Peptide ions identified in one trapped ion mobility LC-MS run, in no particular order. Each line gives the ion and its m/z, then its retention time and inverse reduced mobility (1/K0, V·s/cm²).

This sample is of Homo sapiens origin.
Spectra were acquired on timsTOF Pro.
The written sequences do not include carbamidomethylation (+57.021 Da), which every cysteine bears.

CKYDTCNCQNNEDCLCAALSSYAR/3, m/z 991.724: 57.7 min, 1/K0 1.016
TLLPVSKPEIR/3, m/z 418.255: 45.3 min, 1/K0 0.820
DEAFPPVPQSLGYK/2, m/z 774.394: 67.5 min, 1/K0 1.054
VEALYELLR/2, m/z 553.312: 72.5 min, 1/K0 0.912
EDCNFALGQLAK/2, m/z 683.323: 55.8 min, 1/K0 0.985
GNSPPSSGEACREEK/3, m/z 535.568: 13.0 min, 1/K0 0.799
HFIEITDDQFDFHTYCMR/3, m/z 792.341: 70.6 min, 1/K0 1.021
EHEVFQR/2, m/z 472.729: 14.9 min, 1/K0 0.809
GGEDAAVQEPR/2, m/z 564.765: 21.7 min, 1/K0 0.877
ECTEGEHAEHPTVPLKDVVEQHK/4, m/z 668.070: 34.0 min, 1/K0 0.925
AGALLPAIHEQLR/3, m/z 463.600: 51.9 min, 1/K0 0.816
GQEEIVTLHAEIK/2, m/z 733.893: 45.7 min, 1/K0 1.064
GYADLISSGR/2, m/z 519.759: 45.0 min, 1/K0 0.860
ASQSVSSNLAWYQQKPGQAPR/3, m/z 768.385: 44.3 min, 1/K0 0.960
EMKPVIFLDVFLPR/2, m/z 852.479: 99.6 min, 1/K0 1.101
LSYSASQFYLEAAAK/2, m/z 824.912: 64.5 min, 1/K0 1.083
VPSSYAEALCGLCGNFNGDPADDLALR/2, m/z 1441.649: 88.4 min, 1/K0 1.351
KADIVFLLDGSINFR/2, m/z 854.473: 86.2 min, 1/K0 1.124
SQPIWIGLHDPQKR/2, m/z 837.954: 43.5 min, 1/K0 1.122
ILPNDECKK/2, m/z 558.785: 15.8 min, 1/K0 0.896
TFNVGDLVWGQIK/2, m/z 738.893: 87.4 min, 1/K0 1.034
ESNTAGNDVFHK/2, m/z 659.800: 20.7 min, 1/K0 0.935
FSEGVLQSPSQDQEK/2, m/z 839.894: 40.9 min, 1/K0 1.050
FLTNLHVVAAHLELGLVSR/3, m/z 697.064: 79.5 min, 1/K0 0.962
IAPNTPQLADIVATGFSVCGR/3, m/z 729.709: 87.4 min, 1/K0 1.012
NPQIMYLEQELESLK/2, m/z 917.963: 91.6 min, 1/K0 1.161
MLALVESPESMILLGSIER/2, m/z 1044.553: 102.4 min, 1/K0 1.199
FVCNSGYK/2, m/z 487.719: 21.3 min, 1/K0 0.825
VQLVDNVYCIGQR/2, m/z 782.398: 59.6 min, 1/K0 1.061
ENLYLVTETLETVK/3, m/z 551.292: 81.4 min, 1/K0 0.846
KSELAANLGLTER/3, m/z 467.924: 42.1 min, 1/K0 0.790
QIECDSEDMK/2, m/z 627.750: 22.9 min, 1/K0 0.917
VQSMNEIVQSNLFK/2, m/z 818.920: 68.5 min, 1/K0 1.083
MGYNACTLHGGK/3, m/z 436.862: 24.2 min, 1/K0 0.759
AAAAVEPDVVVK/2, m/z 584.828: 41.3 min, 1/K0 0.958
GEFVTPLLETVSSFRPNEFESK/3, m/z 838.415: 93.7 min, 1/K0 0.950
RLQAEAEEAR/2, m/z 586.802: 14.5 min, 1/K0 0.920
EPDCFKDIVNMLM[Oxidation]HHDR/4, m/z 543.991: 69.9 min, 1/K0 0.793
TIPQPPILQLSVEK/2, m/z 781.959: 75.7 min, 1/K0 1.065
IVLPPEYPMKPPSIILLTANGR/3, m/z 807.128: 89.0 min, 1/K0 0.988
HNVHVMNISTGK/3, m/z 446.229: 23.1 min, 1/K0 0.815
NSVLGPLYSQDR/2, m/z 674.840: 50.7 min, 1/K0 0.967
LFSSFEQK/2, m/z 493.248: 40.5 min, 1/K0 0.845
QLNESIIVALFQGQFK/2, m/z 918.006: 102.9 min, 1/K0 1.117
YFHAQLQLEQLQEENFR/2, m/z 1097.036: 65.9 min, 1/K0 1.232
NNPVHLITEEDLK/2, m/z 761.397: 49.4 min, 1/K0 1.051
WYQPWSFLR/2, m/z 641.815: 84.0 min, 1/K0 0.952
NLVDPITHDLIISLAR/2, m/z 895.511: 89.5 min, 1/K0 1.149
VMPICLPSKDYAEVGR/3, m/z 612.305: 58.3 min, 1/K0 0.861
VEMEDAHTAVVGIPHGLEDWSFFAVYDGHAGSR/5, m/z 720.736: 87.5 min, 1/K0 1.024
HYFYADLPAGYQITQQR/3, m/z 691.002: 62.1 min, 1/K0 0.978
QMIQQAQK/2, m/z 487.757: 13.9 min, 1/K0 0.832
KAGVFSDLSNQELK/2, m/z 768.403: 45.2 min, 1/K0 1.045
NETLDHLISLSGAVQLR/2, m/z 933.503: 78.7 min, 1/K0 1.161
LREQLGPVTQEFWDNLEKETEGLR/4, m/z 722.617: 90.6 min, 1/K0 0.876
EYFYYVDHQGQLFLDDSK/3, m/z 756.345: 71.6 min, 1/K0 0.914
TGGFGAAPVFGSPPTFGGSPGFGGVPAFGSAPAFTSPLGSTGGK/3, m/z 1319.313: 103.5 min, 1/K0 1.177
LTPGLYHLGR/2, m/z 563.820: 41.3 min, 1/K0 0.934
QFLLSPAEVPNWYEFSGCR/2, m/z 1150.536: 95.3 min, 1/K0 1.249
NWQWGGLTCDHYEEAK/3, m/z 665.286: 55.5 min, 1/K0 0.972
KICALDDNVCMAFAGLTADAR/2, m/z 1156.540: 77.0 min, 1/K0 1.270